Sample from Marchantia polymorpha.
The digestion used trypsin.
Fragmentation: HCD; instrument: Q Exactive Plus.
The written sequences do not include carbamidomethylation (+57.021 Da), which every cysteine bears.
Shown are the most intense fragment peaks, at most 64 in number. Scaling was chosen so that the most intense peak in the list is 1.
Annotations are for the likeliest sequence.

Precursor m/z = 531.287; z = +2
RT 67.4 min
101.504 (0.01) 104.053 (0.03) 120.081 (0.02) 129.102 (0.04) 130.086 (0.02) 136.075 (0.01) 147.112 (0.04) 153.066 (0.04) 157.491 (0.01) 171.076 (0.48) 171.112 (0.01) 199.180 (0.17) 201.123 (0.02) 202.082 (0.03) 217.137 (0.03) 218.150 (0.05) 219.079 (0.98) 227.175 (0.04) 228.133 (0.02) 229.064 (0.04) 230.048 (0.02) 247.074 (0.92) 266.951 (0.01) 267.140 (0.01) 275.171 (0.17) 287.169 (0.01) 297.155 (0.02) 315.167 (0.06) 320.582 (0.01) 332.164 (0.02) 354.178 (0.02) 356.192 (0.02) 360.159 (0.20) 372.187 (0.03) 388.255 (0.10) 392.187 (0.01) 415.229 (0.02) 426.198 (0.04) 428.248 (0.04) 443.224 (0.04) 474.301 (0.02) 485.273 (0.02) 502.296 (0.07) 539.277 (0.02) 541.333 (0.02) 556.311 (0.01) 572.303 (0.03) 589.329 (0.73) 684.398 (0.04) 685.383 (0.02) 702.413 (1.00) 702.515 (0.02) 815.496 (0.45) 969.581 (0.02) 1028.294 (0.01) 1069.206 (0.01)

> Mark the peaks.
147.112 [y1]; 218.150 [y2]; 275.171 [y3]; 388.255 [y4]; 502.296 [y5]; 589.329 [y6]; 702.413 [y7]; 815.496 [y8]; 247.074 [b2]; 360.159 [b3]; 129.102 [y1-H2O]; 130.086 [y1-NH3]; 201.123 [y2-NH3]; 485.273 [y5-NH3]; 572.303 [y6-NH3]; 684.398 [y7-H2O]; 685.383 [y7-NH3]; 229.064 [b2-H2O]; 219.079 [a2]; 332.164 [a3]; 171.112 [internal LG]; 199.180 [internal II-CO]; 202.082 [internal SN]; 227.175 [internal II]; 228.133 [internal NL]; 297.155 [internal ISN-H2O]; 315.167 [internal ISN]; 356.192 [internal NLGA]; 372.187 [internal SNLG]; 428.248 [internal IISN]; 104.053 [M immonium]

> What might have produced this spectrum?
DMIISNLGAK (99%)

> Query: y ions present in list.
y1, y2, y3, y4, y5, y6, y7 and y8.

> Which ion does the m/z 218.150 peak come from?
You are looking at y2 at m/z 218.150, which corresponds to the last 2 residues (AK), charge 1+.

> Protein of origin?
Elongation factor G, chloroplastic (AXG93_4577s1040, A0A176W5Y1), residues 241 to 250.

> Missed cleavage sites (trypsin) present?
Missed cleavages: none.